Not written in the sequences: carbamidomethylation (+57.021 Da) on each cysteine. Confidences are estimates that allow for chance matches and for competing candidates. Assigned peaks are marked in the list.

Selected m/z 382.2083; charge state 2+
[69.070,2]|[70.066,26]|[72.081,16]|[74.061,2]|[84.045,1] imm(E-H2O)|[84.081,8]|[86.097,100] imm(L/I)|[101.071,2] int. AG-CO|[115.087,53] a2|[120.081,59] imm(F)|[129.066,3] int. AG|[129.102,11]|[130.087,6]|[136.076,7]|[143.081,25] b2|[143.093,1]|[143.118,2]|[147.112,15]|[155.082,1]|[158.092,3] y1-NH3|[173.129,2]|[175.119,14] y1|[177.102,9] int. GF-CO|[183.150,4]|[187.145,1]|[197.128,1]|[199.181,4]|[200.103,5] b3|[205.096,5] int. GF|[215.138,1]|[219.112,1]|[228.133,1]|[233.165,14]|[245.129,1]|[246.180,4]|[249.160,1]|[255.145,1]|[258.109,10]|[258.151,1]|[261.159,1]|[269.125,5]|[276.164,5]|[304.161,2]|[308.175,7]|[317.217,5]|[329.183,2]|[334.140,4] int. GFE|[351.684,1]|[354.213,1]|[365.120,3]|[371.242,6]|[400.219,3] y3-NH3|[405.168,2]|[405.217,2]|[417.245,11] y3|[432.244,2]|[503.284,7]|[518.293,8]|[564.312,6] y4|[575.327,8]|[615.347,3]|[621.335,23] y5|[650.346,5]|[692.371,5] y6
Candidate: AAGFEIR, probability 0.30; alternatively AAGFLT(+27.99)R, probability 0.20; alternatively AAGFIT(+27.99)R, probability 0.20; alternatively something unlisted, probability 0.30
Observed mass: 762.402 Da

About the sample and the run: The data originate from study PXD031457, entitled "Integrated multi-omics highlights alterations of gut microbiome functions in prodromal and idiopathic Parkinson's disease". Experimental condition: organism: human gut metagenome; material: feces; clinical group: idiopathic REM sleep behaviour disorder. The digestion used trypsin. Spectra from Q Exactive HF.